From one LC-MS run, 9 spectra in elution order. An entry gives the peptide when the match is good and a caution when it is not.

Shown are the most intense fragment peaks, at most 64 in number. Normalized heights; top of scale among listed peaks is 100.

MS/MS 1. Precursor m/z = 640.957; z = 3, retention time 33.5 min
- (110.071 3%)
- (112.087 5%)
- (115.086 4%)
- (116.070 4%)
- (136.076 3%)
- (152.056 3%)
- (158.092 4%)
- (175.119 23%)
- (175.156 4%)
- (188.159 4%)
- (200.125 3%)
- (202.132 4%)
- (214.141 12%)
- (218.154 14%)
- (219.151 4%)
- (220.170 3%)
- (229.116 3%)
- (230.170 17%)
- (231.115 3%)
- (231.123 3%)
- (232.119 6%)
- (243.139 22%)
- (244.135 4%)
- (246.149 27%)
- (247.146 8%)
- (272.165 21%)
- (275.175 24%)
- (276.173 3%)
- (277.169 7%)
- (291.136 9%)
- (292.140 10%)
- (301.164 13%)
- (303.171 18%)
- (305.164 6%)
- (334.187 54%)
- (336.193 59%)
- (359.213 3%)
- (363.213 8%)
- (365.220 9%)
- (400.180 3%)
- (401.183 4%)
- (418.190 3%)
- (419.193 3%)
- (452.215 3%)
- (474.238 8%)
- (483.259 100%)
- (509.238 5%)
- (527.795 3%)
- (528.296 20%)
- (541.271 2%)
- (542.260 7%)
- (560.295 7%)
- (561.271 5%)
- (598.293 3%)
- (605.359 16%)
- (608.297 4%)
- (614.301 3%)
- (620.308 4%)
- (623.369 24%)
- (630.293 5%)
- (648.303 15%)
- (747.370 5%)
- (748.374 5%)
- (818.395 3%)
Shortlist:
* [+229.1629]-EDSSVASSDRSS[+79.9663]VER selected as M+1 [0.35]
* [+229.1629]-EDSSVASSDRS[+79.9663]SVER selected as M+1 [0.25]
* [+229.1629]-EDSSVASS[+79.9663]DRSSVER selected as M+1 [0.15]
* [+229.1629]-EDSSVAS[+79.9663]SDRSSVER selected as M+1 [0.10]
Localization is not certain.
Fragment annotation (top candidate): 175.119 -> y1 +R; 359.213 -> b1 +[+229.1629]-E; 474.238 -> b2 +D; 561.271 -> b3 +S; 648.303 -> b4 +S; 747.370 -> b5 +V; 158.092 -> y1-NH3; 630.293 -> b4-H2O; 620.308 -> a4; 112.087 -> imm R-NH3; 230.170 -> whole tag; 748.374 -> b5 isotope

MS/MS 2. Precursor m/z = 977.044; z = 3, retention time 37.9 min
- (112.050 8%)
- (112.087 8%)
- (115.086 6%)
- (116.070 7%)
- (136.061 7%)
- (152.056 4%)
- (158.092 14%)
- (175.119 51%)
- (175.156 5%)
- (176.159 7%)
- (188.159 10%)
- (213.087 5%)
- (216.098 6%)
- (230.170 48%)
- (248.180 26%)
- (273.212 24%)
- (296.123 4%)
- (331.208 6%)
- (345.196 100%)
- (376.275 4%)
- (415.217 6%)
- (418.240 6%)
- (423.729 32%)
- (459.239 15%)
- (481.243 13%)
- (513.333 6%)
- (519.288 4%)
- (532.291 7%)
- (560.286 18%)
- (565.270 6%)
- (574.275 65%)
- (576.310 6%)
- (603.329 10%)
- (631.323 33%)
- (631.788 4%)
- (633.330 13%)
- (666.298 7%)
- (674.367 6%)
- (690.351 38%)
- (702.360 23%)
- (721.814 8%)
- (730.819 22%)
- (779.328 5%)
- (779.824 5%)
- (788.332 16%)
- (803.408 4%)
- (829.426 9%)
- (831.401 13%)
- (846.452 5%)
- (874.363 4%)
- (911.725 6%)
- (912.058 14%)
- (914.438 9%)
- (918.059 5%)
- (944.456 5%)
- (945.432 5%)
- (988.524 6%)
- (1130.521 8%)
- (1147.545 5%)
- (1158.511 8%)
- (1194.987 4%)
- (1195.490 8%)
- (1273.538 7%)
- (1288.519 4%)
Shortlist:
* [+229.1629]-N[+0.9840]NT[+79.9663]AAETEDDES[+79.9663]DGEDRGGGTSGVR [0.85]
Chemical formula: C103[13C]4H172N33[15N]O58P2; Order taken from the database: T3-S12, G14-E15, G23-V24
Fragment annotation: 175.119 -> y1 +R; 331.208 -> y3 +GV; 418.240 -> y4 +S; 519.288 -> y5 +T; 576.310 -> y6 +G; 633.330 -> y7 +G; 690.351 -> y8 +G; 846.452 -> y9 +R; 423.729 -> y9^2; 481.243 -> y10^2 +D; 1147.545 -> y12 +GE; 574.275 -> y12^2; 631.788 -> y13^2 +D; 345.196 -> b1 +[+229.1629]-N[+0.9840]; 459.239 -> b2 +N; 158.092 -> y1-NH3; 829.426 -> y9-NH3; 415.217 -> y9-NH3^2; 944.456 -> y10-NH3; 1130.521 -> y12-NH3; 565.270 -> y12-H2O^2; 666.298 -> y14-H3PO4^2; 730.819 -> y15-H3PO4^2; 788.332 -> y16-H3PO4^2; 914.438 -> b7-H3PO4; 1158.511 -> b9-H3PO4; 1273.538 -> b10-H3PO4; 216.098 -> internal-GGT; 112.087 -> imm R-NH3; 230.170 -> whole tag

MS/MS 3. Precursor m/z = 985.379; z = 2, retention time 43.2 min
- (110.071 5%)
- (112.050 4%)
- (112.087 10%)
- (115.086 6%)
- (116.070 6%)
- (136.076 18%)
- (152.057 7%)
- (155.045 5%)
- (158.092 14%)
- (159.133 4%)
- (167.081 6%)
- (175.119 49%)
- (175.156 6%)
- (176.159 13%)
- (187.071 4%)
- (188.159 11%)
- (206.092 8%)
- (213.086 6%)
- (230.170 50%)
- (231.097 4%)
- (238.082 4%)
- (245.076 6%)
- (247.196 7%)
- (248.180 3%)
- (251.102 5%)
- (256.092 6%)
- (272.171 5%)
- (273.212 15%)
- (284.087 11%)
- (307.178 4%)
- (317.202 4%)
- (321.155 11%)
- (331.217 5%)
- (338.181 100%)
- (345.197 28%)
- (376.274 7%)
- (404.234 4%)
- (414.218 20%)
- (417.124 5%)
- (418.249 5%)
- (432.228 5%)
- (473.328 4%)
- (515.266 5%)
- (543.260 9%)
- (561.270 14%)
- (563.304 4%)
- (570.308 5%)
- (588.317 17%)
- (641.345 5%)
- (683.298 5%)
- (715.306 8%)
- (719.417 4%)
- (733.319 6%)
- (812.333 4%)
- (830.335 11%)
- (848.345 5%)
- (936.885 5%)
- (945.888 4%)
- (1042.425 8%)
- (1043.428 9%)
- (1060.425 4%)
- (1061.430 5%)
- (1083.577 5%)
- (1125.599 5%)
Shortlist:
* [+229.1629]-DSEGDDT[+79.9663]EETEDYR [0.98]
Chemical formula: C72[13C]4H114N18[15N]O40P; Order taken from the database: G4-D5, T7-E8, T10-D12
Fragment annotation: 175.119 -> y1 +R; 338.181 -> y2 +Y; 683.298 -> y5 +TED; 812.333 -> y6 +E; 345.197 -> b1 +[+229.1629]-D; 432.228 -> b2 +S; 561.270 -> b3 +E; 733.319 -> b5 +GD; 848.345 -> b6 +D; 158.092 -> y1-NH3; 321.155 -> y2-NH3; 414.218 -> b2-H2O; 543.260 -> b3-H2O; 715.306 -> b5-H2O; 830.335 -> b6-H2O; 1060.425 -> b8-H3PO4; 317.202 -> a1; 404.234 -> a2; 187.071 -> internal-EG; 213.086 -> internal-ET-H2O; 231.097 -> internal-ET; 245.076 -> internal-ED; 417.124 -> internal-EGDD; 112.087 -> imm R-NH3; 136.076 -> imm Y; 230.170 -> whole tag

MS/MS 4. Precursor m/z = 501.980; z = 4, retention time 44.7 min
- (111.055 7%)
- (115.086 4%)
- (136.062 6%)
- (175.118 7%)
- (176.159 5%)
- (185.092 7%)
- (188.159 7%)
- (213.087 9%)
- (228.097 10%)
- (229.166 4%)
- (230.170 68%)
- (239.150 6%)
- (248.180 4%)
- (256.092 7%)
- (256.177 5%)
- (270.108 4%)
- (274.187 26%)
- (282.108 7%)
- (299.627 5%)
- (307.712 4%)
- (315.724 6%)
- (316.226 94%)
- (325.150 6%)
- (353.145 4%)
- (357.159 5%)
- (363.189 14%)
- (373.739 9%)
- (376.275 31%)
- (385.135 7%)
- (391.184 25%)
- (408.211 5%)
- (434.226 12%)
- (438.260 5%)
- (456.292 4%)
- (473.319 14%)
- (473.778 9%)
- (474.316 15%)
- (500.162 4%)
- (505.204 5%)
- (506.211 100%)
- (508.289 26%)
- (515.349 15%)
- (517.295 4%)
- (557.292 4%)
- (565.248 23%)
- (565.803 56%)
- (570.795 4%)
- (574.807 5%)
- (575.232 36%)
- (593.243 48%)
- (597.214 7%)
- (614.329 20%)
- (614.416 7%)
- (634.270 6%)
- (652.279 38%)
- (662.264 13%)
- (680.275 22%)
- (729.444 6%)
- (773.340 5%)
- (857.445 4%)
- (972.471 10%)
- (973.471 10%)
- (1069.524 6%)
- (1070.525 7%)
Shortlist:
* [+229.1629]-C[+57.0215]DSSPDS[+79.9663]AEDVRK[+229.1629] selected as M+1 [0.75]
Fragment annotation: 376.275 -> y1 +K[+229.1629]; 316.226 -> y3^2 +VR; 373.739 -> y4^2 +D; 438.260 -> y5^2 +E; 473.778 -> y6^2 +A; 515.349 -> y2-NH3; 614.416 -> y3-NH3; 307.712 -> y3-NH3^2; 729.444 -> y4-NH3; 508.289 -> y7-H3PO4^2; 565.803 -> y8-H3PO4^2; 614.329 -> y9-H3PO4^2; 230.170 -> whole tag

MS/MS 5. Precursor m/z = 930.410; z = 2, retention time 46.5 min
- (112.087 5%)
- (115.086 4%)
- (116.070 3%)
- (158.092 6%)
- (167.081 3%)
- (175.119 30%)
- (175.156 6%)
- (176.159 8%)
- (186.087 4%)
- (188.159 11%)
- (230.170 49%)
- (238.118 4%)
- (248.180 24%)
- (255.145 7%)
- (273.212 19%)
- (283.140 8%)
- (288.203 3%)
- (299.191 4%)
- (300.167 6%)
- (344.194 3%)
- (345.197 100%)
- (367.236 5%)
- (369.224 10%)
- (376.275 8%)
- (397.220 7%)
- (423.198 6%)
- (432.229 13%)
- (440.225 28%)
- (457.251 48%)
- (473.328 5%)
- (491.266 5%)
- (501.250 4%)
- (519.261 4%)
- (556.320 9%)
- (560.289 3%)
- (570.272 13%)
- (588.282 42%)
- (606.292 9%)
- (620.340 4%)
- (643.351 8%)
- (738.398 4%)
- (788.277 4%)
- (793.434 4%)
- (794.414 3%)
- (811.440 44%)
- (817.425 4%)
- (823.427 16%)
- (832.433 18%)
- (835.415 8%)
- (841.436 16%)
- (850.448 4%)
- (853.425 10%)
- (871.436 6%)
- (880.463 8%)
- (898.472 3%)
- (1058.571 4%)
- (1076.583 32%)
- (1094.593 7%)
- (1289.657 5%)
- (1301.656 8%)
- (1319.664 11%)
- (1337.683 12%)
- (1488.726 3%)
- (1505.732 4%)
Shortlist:
* [+229.1629]-N[+0.9840]S[+79.9663]S[+79.9663]SPVSPASVPGQR [0.80]
Fragment annotation: 175.119 -> y1 +R; 457.251 -> y4 +PGQ; 556.320 -> y5 +V; 643.351 -> y6 +S; 811.440 -> y8 +PA; 898.472 -> y9 +S; 1094.593 -> y11 +PV; 345.197 -> b1 +[+229.1629]-N[+0.9840]; 158.092 -> y1-NH3; 440.225 -> y4-NH3; 793.434 -> y8-H2O; 794.414 -> y8-NH3; 397.220 -> y8-H2O^2; 880.463 -> y9-H2O; 1076.583 -> y11-H2O; 186.087 -> internal-GQ; 283.140 -> internal-PGQ; 112.087 -> imm R-NH3; 230.170 -> whole tag

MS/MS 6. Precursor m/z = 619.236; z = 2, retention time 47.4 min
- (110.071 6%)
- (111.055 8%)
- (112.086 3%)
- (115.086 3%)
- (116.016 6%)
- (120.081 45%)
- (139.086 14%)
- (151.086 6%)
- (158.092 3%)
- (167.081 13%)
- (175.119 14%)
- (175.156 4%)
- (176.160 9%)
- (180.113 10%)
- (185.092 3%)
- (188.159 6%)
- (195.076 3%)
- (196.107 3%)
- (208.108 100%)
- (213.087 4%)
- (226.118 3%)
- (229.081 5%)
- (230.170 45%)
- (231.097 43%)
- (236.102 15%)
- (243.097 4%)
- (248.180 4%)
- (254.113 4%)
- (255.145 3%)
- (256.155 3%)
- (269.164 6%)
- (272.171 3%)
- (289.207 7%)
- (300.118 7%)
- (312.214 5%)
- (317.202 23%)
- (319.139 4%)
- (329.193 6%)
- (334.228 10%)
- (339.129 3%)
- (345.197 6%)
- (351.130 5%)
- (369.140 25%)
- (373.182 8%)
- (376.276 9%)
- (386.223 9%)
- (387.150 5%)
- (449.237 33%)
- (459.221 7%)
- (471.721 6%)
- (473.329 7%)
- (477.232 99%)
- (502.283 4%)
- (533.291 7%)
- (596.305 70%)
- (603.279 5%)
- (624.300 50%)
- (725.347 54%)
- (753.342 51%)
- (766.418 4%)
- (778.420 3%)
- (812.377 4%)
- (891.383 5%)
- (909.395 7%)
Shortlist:
* [+229.1629]-SC[+57.0215]FESS[+79.9663]PD [0.98]
Chemical formula: C45[13C]4H74N10[15N]O22PS; Order taken from the database: S5-S6, P7-D8
Fragment annotation: 231.097 -> y2 +PD; 317.202 -> b1 +[+229.1629]-S; 477.232 -> b2 +C[+57.0215]; 624.300 -> b3 +F; 753.342 -> b4 +E; 213.087 -> y2-H2O; 300.118 -> y3-H3PO4; 387.150 -> y4-H3PO4; 459.221 -> b2-H2O; 909.395 -> b6-H3PO4; 289.207 -> a1; 449.237 -> a2; 596.305 -> a3; 725.347 -> a4; 120.081 -> imm F; 230.170 -> whole tag

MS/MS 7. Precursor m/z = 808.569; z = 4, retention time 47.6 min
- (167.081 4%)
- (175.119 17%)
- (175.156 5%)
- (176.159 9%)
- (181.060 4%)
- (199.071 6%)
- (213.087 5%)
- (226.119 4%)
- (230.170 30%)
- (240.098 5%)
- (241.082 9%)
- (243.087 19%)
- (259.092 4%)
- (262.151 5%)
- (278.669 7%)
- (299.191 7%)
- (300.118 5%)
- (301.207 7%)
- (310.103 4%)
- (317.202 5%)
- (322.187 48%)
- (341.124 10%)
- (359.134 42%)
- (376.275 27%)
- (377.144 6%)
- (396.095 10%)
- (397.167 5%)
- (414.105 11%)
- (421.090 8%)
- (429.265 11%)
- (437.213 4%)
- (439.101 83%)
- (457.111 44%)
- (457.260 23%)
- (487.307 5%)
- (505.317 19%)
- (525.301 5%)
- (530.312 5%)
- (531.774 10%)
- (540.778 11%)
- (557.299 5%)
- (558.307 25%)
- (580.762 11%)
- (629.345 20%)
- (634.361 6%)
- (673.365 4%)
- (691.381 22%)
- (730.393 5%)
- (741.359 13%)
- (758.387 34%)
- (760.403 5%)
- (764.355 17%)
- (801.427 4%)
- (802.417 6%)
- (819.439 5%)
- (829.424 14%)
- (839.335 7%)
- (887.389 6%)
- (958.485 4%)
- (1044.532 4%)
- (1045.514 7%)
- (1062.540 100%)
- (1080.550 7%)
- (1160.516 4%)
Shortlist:
* [+229.1629]-AQEAEAQS[+79.9663]EDDDEDT[+79.9663]EEEQGEEK[+229.1629] selected as M+2 [0.95]
Chemical formula: C116[13C]8H193N29[15N]2O65P2; Order taken from the database: Q7-E18
Fragment annotation: 376.275 -> y1 +K[+229.1629]; 505.317 -> y2 +E; 634.361 -> y3 +E; 691.381 -> y4 +G; 819.439 -> y5 +Q; 301.207 -> b1 +[+229.1629]-A; 429.265 -> b2 +Q; 558.307 -> b3 +E; 629.345 -> b4 +A; 758.387 -> b5 +E; 829.424 -> b6 +A; 487.307 -> y2-H2O; 673.365 -> y4-H2O; 801.427 -> y5-H2O; 802.417 -> y5-NH3; 741.359 -> b5-NH3; 530.312 -> a3; 730.393 -> a5; 230.170 -> whole tag

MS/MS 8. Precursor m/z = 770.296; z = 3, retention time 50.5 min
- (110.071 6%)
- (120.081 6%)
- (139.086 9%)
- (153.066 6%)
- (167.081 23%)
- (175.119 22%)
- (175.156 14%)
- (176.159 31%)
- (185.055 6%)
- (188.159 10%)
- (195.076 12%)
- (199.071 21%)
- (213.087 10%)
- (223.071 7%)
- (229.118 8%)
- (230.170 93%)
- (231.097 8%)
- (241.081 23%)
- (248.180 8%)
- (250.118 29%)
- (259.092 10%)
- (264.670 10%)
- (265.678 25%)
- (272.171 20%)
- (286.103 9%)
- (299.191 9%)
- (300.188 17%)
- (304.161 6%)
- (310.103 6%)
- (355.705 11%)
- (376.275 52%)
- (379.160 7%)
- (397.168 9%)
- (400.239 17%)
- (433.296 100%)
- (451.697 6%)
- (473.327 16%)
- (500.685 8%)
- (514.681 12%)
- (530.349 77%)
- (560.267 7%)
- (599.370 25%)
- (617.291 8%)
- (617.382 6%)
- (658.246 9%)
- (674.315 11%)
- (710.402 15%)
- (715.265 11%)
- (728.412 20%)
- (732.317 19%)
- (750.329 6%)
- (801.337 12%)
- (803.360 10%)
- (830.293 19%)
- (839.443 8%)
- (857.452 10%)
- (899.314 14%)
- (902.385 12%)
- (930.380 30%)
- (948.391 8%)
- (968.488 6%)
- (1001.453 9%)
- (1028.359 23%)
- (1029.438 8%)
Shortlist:
* [+229.1629]-S[+79.9663]TC[+57.0215]GDS[+79.9663]EVEEES[+79.9663]PGK[+229.1629] [0.95]
Chemical formula: C78[13C]8H142N19[15N]2O44P3S; Order taken from the database: T2-C3, S6-S12
Fragment annotation: 376.275 -> y1 +K[+229.1629]; 433.296 -> y2 +G; 530.349 -> y3 +P; 265.678 -> y3^2; 397.168 -> b1 +[+229.1629]-S[+79.9663]; 658.246 -> b3 +TC[+57.0215]; 715.265 -> b4 +G; 830.293 -> b5 +D; 599.370 -> y4-H3PO4; 300.188 -> y4-H3PO4^2; 728.412 -> y5-H3PO4; 857.452 -> y6-H3PO4; 400.239 -> b2-H3PO4; 560.267 -> b3-H3PO4; 617.291 -> b4-H3PO4; 732.317 -> b5-H3PO4; 899.314 -> b6-H3PO4; 1028.359 -> b7-H3PO4; 229.118 -> internal-EV; 231.097 -> internal-EE-CO; 241.081 -> internal-EE-H2O; 259.092 -> internal-EE; 230.170 -> whole tag

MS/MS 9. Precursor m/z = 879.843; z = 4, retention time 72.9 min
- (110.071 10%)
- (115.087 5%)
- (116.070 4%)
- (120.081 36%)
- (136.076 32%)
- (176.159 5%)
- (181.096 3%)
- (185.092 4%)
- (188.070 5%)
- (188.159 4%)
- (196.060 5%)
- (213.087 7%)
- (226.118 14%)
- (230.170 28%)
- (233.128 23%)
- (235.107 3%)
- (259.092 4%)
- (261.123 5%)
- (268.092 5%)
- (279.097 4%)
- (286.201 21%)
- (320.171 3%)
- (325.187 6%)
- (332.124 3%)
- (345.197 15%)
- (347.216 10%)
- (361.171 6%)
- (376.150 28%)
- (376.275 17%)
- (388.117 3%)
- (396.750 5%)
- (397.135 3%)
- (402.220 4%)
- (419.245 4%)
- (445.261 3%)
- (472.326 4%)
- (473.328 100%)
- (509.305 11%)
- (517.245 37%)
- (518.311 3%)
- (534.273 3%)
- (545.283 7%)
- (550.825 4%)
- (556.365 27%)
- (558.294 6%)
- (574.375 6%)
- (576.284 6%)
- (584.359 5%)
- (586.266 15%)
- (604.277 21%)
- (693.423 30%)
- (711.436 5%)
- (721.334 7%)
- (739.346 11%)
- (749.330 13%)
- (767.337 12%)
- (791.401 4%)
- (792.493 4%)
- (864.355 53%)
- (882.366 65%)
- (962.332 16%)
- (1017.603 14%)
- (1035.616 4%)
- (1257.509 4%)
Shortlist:
* [+229.1629]-DGDSYDPYDFS[+79.9663]DT[+79.9663]EEEM[+15.9949]PQVHT[+79.9663]PK[+229.1629] [0.90]
Chemical formula: C136[13C]8H211N30[15N]2O62P3S; Order taken from the database: P7-D9, F10-M17, P18-V20, H21-T22
Fragment annotation: 376.275 -> y1 +K[+229.1629]; 473.328 -> y2 +P; 791.401 -> y4 +HT[+79.9663]; 558.294 -> y7^2 +PQV; 345.197 -> b1 +[+229.1629]-D; 402.220 -> b2 +G; 517.245 -> b3 +D; 604.277 -> b4 +S; 767.337 -> b5 +Y; 882.366 -> b6 +D; 1257.509 -> b9 +PYD; 556.365 -> y3-H3PO4; 693.423 -> y4-H3PO4; 347.216 -> y4-H3PO4^2; 792.493 -> y5-H3PO4; 396.750 -> y5-H3PO4^2; 1017.603 -> y7-H3PO4; 509.305 -> y7-H3PO4^2; 586.266 -> b4-H2O; 749.330 -> b5-H2O; 864.355 -> b6-H2O; 576.284 -> a4; 739.346 -> a5; 185.092 -> internal-DP-CO; 213.087 -> internal-DP; 226.118 -> internal-PQ; 233.128 -> internal-PY-CO; 259.092 -> internal-EE; 261.123 -> internal-PY; 279.097 -> internal-YD; 325.187 -> internal-PQV; 376.150 -> internal-YDP; 110.071 -> imm H; 120.081 -> imm F; 136.076 -> imm Y; 230.170 -> whole tag

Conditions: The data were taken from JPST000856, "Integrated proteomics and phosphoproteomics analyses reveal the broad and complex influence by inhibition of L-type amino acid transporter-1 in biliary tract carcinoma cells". Source species: Homo sapiens. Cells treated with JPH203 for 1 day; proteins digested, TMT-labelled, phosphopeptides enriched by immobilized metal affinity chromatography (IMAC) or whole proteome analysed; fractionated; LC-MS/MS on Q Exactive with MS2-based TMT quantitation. Sample details: strain: KKU-100; material: biliary tract cancer cells; extract: IMAC phosphopeptide enrichment. Digestion protease: trypsin. Measured on Q Exactive.